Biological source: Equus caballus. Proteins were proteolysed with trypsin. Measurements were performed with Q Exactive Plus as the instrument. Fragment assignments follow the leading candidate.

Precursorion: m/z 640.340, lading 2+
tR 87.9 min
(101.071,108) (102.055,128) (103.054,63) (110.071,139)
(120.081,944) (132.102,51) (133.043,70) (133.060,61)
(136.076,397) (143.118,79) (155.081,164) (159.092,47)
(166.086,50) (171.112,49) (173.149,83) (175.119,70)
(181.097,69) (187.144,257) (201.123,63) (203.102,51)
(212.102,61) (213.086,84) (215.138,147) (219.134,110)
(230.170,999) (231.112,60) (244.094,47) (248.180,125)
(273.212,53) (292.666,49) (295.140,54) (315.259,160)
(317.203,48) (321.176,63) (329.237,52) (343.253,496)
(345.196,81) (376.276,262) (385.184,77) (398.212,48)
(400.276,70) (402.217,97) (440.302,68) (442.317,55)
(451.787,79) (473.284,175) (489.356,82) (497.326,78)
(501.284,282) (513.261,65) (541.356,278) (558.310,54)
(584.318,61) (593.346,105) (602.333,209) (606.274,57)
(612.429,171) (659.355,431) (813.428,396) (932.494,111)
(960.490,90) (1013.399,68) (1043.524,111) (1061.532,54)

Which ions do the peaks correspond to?
imm. F 120.081, y2-H2O 201.123, internal-GPG 212.102, y2 219.134, whole tag 230.170, a1 317.203, b1 345.196, b2 402.217, b3 501.284, b4-H2O 584.318, b4 602.333, b5 659.355, b7 813.428, b8 960.490, b9-H2O 1043.524

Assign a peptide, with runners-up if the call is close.
(tmt)-DGVTGPGFTLS
Conf.: near certain

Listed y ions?
y2.

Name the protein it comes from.
Ly6/PLAUR domain-containing protein 3 (LYPD3, F6T8J7), residues 205 to 215.

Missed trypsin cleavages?
No, none.